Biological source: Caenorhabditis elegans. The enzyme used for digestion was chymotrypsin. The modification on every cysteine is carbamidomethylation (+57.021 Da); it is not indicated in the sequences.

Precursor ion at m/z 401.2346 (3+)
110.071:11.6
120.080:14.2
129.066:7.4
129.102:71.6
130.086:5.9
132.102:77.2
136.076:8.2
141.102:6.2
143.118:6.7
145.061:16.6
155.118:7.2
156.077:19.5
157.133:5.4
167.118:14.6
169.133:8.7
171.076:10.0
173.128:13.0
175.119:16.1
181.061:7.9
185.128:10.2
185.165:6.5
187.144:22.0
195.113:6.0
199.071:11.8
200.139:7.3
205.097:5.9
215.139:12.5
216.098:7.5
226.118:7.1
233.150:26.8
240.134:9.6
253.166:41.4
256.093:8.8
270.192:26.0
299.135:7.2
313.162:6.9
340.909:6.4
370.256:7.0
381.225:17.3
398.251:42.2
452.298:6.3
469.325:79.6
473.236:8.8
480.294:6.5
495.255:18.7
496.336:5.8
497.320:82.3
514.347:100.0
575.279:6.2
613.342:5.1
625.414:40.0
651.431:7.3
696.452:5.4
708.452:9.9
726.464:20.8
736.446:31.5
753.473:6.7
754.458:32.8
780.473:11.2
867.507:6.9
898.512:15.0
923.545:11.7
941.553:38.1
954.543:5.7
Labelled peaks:
y1: 132.102
y2: 233.150
b2: 270.192
b3: 398.251
b4: 497.320
b5: 625.414
b6: 754.458
b8: 898.512
y2-H2O: 215.139
b2-NH3: 253.166
b3-NH3: 381.225
b4-NH3: 480.294
b6-H2O: 736.446
a3: 370.256
a4: 469.325
a6: 726.464
internal SGA: 216.098
Candidate: IRQVKESGATL
Match confidence: almost certain, 99%
Chemical formula: C51H92N16O17 | Matched intensity: 48% | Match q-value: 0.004 | Protein match: T-complex protein 1 subunit epsilon (cct-5, P47209) | Neutral mass: 1200.682 Da